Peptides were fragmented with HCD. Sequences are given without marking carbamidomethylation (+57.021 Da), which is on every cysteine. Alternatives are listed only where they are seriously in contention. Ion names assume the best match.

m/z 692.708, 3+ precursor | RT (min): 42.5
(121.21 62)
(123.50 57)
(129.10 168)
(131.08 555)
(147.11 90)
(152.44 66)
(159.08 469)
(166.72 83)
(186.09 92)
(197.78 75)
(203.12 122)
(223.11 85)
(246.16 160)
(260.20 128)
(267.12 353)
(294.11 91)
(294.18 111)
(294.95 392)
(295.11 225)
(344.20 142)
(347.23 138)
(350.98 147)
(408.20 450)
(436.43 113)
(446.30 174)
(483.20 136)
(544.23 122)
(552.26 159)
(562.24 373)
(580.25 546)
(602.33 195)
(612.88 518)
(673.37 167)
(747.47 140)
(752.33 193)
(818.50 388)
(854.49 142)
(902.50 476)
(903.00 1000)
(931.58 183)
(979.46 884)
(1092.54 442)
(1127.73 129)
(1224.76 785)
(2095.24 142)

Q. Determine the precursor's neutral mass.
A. Neutral mass: 2075.102 Da; formula: (m/z − 1.00728) × 3.

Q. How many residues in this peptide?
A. The peptide is 21 residues long.

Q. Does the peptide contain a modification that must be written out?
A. Modifications to report: none.

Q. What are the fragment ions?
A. 129.10: y1-H2O, 131.08: a2, 147.11: y1, 159.08: b2, 260.20: y2, 294.18: internal PPV, 347.23: y3, 446.30: y4, 580.25: internal PGSNSH, 612.88: y12++, 747.47: y7, 818.50: y8, 902.50: y18++, 903.00: y18++ 13C, 931.58: y9, 1224.76: y12

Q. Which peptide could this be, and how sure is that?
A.
1) SANPGSNSHPPVIATTVVSLK - very strong

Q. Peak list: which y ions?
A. y1, y2, y3, y4, y7, y8, y9, y12 and y18.